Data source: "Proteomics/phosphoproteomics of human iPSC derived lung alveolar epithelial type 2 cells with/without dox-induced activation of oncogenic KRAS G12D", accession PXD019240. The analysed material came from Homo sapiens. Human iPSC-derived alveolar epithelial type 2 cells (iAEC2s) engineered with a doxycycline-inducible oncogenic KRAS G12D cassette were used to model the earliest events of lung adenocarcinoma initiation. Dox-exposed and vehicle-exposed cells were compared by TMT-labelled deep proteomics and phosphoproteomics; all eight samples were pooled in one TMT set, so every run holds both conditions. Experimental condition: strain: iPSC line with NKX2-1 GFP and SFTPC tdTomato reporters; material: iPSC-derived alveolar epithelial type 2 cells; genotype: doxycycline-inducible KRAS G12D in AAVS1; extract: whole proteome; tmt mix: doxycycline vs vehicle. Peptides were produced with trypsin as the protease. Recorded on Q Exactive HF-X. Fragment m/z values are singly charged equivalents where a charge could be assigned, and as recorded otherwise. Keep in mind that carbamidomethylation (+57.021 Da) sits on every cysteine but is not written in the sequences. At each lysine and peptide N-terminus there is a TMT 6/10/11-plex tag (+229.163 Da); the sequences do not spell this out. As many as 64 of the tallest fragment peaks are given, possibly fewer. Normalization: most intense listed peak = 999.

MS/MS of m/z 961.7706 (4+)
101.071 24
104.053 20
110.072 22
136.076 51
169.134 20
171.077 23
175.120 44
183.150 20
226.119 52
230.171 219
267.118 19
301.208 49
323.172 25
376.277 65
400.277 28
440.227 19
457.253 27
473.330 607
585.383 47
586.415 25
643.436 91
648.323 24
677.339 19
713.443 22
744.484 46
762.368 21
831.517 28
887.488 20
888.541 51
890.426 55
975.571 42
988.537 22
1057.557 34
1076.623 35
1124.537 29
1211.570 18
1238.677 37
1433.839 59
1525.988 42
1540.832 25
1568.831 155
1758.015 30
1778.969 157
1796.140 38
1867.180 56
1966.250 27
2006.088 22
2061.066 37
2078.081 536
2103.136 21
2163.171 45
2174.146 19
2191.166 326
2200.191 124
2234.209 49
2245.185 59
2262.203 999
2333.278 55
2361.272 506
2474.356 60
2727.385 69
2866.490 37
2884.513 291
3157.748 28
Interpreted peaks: 376.28 y_1 +K, 473.33 y_2 +P, 586.42 y_3 +L, 643.44 y_4 +G, 744.48 y_5 +T, 831.52 y_6 +S, 888.54 y_7 +G, 975.57 y_8 +S, 1076.62 y_9 +T, 301.21 b_1 +A, 648.32 b_4 +SME, 762.37 b_5 +N, 890.43 b_6 +Q, 1124.54 b_8 +PH, 1211.57 b_9 +S, 1568.83 b_10 +K, 1778.97 b_12 +PL, 2078.08 b_15 +PSD, 2191.17 b_16 +I, 2262.20 b_17 +A, 2361.27 b_18 +V, 2474.36 b_19 +I, 2061.07 b_15-NH3, 2174.15 b_16-NH3, 2245.19 b_17-NH3, 1540.83 a_10, 2163.17 a_16, 2234.21 a_17, 2333.28 a_18, 226.12 int. QP, 101.07 immonium Q, 104.05 immonium M, 110.07 immonium H, 136.08 immonium Y, 230.17 intact tag
What it could be:
1) ASMENQPHSKPLPSDIAVIMYTSGSTGLPK	very strong, 99%
Mods: only the fixed ones
Theoretical neutral mass: 3843.0519 Da
Backbone bonds with an ion: 22 of 29
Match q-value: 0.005
Protein: Fatty acid CoA ligase Acsl3 (ACSL3, O95573)
Protein positions: 266-295
Neutral mass: 3843.053 Da